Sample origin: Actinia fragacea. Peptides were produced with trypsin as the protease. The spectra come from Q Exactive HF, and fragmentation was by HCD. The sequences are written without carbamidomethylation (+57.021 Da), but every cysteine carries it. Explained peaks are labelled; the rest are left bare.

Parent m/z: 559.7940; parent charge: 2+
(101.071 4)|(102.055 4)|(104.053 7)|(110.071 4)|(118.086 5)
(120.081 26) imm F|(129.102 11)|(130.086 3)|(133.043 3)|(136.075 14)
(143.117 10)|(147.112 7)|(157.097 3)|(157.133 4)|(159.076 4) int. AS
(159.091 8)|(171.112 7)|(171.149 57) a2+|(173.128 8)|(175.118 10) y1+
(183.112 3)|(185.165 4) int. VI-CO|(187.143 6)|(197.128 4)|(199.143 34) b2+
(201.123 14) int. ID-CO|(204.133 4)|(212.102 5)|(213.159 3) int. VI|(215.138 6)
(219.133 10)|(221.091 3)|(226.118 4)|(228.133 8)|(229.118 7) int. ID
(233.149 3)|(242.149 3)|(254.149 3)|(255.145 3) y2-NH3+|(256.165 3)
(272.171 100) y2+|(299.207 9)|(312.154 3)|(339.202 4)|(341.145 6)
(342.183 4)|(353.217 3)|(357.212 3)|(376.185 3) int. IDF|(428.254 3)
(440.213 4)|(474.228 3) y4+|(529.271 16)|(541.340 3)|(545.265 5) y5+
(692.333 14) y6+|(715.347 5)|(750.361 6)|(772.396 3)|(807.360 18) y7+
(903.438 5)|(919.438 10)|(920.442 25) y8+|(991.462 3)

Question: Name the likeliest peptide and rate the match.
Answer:
#1 VVIDFASDPR [99%]